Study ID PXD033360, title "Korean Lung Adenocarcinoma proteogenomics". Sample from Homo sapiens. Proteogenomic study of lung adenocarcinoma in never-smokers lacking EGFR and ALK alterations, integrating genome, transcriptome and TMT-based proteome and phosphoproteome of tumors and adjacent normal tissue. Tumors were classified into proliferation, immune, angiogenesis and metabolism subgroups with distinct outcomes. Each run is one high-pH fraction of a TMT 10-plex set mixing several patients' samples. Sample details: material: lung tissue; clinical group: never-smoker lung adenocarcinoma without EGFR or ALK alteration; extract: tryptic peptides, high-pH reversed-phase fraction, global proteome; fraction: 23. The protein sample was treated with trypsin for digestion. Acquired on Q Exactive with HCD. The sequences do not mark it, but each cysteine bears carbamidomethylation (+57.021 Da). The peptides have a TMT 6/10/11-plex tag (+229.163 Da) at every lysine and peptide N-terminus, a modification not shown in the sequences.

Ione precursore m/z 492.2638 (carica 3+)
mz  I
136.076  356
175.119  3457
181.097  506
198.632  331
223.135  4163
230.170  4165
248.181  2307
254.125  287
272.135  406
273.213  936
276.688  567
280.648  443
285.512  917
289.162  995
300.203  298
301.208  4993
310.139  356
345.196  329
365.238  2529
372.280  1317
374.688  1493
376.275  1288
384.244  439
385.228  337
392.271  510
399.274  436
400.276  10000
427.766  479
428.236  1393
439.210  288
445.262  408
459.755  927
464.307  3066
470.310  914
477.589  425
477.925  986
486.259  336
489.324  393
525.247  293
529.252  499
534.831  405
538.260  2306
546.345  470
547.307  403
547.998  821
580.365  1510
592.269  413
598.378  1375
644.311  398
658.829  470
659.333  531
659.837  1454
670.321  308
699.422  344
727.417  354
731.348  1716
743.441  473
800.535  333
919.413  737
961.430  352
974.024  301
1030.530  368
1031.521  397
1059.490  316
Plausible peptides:
1) AVPTESTDNRR | secure
Modified residues: only the fixed ones
Chemical formula: C57[13C]4H104N19[15N]O22
Theoretical neutral mass: 1473.7739 Da
Precursor error: -2.9 ppm
Intensity explained: 60%
Bonds covered: 7 of 10
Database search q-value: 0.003
Observed mass: 1473.770 Da
Peak annotations: {"b2": 400.276, "b1": 301.208, "whole tag": 230.170, "y3++": 223.135, "y1": 175.119, "y9++": 538.260, "y6-NH3": 731.348, "b4-H2O": 580.365, "y6++": 374.688, "y3-NH3": 428.236, "b4": 598.378, "a2": 372.280, "a1": 273.213, "y9-H2O++": 529.252, "y4++": 280.648, "y3": 445.262, "y4-NH3++": 272.135, "y5-NH3": 644.311, "b8": 1030.530, "b5": 727.417, "y8-NH3": 961.430, "a5": 699.422, "prec-H2O+++": 486.259, "y7++": 439.210}